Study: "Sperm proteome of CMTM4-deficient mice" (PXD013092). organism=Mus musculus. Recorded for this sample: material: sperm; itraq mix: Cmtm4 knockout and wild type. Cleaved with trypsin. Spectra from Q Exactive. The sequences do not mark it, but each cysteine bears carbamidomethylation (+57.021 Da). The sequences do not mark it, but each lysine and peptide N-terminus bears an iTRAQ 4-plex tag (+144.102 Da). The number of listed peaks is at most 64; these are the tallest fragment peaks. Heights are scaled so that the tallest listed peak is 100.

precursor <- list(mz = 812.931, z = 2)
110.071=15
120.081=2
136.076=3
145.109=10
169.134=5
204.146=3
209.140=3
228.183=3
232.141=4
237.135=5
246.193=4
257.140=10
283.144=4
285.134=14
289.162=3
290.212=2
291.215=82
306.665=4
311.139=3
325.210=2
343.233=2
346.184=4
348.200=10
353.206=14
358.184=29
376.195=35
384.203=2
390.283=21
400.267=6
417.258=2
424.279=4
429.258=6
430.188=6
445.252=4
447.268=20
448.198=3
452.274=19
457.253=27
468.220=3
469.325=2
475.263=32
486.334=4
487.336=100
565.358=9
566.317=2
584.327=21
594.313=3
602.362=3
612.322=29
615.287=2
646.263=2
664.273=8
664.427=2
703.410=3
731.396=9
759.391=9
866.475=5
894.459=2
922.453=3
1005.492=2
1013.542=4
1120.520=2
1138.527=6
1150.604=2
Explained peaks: {"y1": 291.22, "y2": 390.28, "y3": 487.34, "y4": 602.36, "y5": 703.41, "y6": 866.48, "y7": 1013.54, "y8": 1150.60, "b1": 232.14, "b2": 289.16, "b3": 376.20, "b4": 475.26, "b5": 612.32, "b6": 759.39, "b7": 922.45, "b9": 1138.53, "y3-H2O": 469.33, "b3-H2O": 358.18, "b4-H2O": 457.25, "b5-H2O": 594.31, "b8-H2O": 1005.49, "b9-H2O": 1120.52, "a1": 204.15, "a3": 348.20, "a4": 447.27, "a5": 584.33, "a6": 731.40, "a7": 894.46, "internal-VH-CO": 209.14, "internal-VH": 237.14, "internal-HF-CO": 257.14, "internal-FY-CO": 283.14, "internal-HF": 285.13, "internal-FY": 311.14, "internal-VHF": 384.20, "internal-HFY": 448.20, "Imm-H": 110.07, "Imm-F": 120.08, "Imm-Y": 136.08, "whole tag": 145.11}
Sequence: SGSVHFYTDPVK, probability 0.99
Chemical formula: C69[13C]6H113N17[15N]2O21; Monoisotopic mass: 1623.8500 Da; Matched intensity: 82%; Cleavages seen: 11 of 11; Order not shown by the fragments: none